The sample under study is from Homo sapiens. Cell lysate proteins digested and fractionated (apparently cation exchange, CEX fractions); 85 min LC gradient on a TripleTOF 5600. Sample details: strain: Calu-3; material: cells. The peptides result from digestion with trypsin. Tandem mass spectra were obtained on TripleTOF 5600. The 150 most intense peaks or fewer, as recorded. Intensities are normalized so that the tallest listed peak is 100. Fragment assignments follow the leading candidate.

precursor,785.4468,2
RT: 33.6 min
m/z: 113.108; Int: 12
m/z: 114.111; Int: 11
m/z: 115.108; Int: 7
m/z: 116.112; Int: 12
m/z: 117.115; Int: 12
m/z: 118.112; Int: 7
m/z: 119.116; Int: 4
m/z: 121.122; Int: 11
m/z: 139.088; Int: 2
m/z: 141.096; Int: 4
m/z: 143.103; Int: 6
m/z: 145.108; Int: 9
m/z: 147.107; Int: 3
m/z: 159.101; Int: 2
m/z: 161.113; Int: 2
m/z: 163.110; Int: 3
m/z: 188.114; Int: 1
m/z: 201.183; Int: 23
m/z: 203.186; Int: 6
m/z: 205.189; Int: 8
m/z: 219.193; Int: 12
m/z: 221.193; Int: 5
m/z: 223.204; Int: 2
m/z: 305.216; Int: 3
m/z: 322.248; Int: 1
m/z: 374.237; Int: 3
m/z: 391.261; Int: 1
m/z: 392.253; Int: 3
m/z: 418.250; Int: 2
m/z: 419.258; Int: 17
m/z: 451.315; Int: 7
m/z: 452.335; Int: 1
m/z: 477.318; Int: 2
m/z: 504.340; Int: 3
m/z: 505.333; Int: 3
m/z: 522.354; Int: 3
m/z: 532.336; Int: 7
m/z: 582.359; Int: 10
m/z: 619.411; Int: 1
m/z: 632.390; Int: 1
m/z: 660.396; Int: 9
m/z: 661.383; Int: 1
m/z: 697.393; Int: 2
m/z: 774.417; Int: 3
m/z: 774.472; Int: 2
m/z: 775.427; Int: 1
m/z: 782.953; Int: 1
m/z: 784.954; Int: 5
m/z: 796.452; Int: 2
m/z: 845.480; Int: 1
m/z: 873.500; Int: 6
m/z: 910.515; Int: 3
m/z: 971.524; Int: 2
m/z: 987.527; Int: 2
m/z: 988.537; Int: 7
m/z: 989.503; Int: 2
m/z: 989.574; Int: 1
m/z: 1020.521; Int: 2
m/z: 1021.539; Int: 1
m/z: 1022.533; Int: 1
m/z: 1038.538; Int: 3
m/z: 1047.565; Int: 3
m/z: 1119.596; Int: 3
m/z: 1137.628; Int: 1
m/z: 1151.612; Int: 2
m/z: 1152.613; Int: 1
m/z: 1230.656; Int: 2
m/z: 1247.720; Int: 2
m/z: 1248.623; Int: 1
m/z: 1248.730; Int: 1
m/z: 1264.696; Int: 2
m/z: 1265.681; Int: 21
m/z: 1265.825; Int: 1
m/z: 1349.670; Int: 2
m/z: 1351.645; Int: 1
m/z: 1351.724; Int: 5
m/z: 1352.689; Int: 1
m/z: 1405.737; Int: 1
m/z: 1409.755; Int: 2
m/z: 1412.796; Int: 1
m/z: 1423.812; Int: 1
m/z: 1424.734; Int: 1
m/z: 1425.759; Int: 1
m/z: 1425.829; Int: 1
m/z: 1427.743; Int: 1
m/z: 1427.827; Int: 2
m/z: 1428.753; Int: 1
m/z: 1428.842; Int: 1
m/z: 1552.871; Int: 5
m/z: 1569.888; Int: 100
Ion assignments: parent 1569.888 | b1 419.258 | tag reporter 116.112 | tag reporter 117.115 | tag reporter 113.108 | tag reporter 114.111 | tag reporter 121.122 | y2 582.359 | b3 660.396 | tag reporter 115.108 | b6 988.537 | b2 532.336 | tag reporter 118.112 | y1 451.315 | b5 873.500 | tag reporter 119.116 | a2 504.340 | b7 1119.596 | y6 1038.538 | y3 697.393 | b6-17 971.524 | y4 796.452 | a1 391.261 | a3 632.390 | y6-17 1021.539 | y6-17 iso1 1022.533
Ranked matches:
#1 [iTRAQ8plex]-NLQNVDMK[iTRAQ8plex] (99%)
PTMs: an iTRAQ 8-plex tag on the N-terminus and an iTRAQ 8-plex tag on K8
Formula: C53[13C]14H116N18[15N]2O20S
Monoisotopic mass: 1568.8806 Da
Precursor error: -1.0 ppm
Cleavages seen: 7 of 7
Protein match: CD44 antigen (CD44, P16070)
Position in protein: 732-739